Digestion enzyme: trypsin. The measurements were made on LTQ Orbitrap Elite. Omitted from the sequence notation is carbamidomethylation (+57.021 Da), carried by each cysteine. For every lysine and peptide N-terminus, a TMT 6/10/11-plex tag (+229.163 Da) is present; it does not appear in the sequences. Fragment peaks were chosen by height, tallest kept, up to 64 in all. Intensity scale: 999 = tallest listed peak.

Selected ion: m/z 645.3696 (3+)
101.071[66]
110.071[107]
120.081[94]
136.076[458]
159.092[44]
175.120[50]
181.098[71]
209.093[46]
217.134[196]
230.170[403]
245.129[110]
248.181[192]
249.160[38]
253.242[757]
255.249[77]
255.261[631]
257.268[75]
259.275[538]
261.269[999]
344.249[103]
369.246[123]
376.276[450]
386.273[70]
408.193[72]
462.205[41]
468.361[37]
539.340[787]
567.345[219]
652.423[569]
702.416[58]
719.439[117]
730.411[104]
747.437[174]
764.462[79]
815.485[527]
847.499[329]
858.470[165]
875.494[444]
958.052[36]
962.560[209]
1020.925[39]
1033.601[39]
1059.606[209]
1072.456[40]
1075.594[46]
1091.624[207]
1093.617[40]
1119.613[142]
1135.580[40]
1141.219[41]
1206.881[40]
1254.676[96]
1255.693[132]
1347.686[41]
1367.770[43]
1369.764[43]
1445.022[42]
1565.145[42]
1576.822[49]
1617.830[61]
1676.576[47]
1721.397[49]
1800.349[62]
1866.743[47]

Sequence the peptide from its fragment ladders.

A precursor at m/z 645.3696 with charge 3+ means a neutral mass of 1933.087 Da.

y ions: C-terminus first, starting mass water plus a proton (19.018):
y1 376.276: +357.258 = K(+229.16)
y2 539.340: +163.064 = Y
y3 652.423: +113.083 = L/I
y4 815.485: +163.062 = Y
y5 962.560: +147.075 = F
y6 1059.606: +97.046 = P
Beyond the last y ion, up to the whole peptide (MH+): 874.49 = a stretch that the mass alone does not identify

The b-ion series, read from the N-terminus, with a start of 1.007 (one proton):
b1 386.273: +385.266 = R with the terminal +229.16
b? 747.437: +361.164 = a stretch that the mass alone does not identify
b? 875.494: +128.057 = Q
b? 1119.613: +244.119 = a gap that fits F + P, or L/I + M (order open)

Partial sequence: R[gap 361.164]QPFYLYK. L = Leu or Ile.

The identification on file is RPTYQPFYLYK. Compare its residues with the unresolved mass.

Gap 361.164 -> PTY (361.164)
Peptide mass: 1933.087 Da (calculated).

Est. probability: 99%
Peak labels:
Imm-Q 101.071
Imm-F 120.081
Imm-Y 136.076
internal PF-CO 217.134
whole tag 230.170
internal PF 245.129
y1 376.276
b1 386.273
internal PFY 408.193
y2 539.340
b3-NH3 567.345
y3 652.423
a4 719.439
b4-NH3 730.411
b4 747.437
y4 815.485
a5 847.499
b5-NH3 858.470
b5 875.494
y5 962.560
y6 1059.606
a7 1091.624
b7 1119.613